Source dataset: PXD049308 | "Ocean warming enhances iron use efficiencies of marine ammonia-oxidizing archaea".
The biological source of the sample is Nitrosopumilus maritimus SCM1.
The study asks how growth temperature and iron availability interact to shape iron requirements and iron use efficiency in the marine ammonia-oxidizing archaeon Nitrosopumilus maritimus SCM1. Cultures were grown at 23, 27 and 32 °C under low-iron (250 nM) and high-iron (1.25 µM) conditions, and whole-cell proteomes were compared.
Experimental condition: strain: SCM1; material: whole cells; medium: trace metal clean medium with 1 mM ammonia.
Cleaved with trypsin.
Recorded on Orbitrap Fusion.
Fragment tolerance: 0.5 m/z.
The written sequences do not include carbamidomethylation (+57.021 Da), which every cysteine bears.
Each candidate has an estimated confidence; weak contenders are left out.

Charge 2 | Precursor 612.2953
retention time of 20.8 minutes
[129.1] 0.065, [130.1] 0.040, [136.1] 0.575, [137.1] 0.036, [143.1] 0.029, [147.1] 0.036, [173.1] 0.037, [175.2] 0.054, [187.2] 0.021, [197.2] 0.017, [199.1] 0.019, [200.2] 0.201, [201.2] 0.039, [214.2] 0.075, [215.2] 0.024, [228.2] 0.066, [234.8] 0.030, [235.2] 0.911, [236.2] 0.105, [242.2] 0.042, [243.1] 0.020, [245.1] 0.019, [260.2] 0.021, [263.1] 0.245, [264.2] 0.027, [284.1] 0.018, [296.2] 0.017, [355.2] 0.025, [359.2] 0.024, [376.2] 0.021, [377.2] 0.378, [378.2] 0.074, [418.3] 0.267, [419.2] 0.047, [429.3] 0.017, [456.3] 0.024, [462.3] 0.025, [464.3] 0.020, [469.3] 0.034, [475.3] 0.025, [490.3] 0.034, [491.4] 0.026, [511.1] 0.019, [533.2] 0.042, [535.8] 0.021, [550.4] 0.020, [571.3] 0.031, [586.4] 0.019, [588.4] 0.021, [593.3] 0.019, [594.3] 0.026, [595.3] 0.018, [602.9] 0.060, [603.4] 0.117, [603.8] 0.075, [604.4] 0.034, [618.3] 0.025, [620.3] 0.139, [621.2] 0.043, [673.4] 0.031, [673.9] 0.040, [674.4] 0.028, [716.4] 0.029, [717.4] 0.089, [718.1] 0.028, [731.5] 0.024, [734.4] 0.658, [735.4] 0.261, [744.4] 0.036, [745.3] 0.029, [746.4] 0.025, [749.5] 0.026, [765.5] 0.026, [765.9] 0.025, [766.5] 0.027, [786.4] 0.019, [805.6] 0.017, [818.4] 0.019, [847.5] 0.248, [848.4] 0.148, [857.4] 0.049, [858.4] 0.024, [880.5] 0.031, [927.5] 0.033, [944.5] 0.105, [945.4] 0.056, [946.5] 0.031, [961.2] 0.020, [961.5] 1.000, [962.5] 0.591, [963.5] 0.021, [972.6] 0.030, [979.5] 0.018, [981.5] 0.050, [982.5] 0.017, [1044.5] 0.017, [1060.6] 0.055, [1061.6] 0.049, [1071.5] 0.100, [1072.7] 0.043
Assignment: YVNINSDGWR, probability 0.99
Chemical formula: C54H78N16O17 | Mass error: +2.4 ppm | Intensity explained: 65% | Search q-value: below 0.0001 | Protein: Lipolytic protein G-D-S-L family (Nmar_0126, A9A1Q5) | Location: 86-95 | Organism: Nitrosopumilus maritimus | Measured neutral mass: 1222.576 Da
Identified fragments:
  175.2 y1
  235.2 a2
  245.1 b2-H2O
  263.1 b2
  359.2 b3-H2O
  377.2 b3
  378.2 b3 isotope
  418.3 y3
  419.2 y3 isotope
  462.3 a4
  490.3 b4
  533.2 y4
  586.4 b5-H2O
  603.4 precursor-H2O(2+)
  620.3 y5
  621.2 y5 isotope
  673.4 b6-H2O
  716.4 y6-H2O
  717.4 y6-NH3
  734.4 y6
  735.4 y6 isotope
  847.5 y7
  848.4 y7 isotope
  944.5 y8-NH3
  945.4 y8-NH3 isotope
  961.5 y8
  962.5 y8 isotope
  1060.6 y9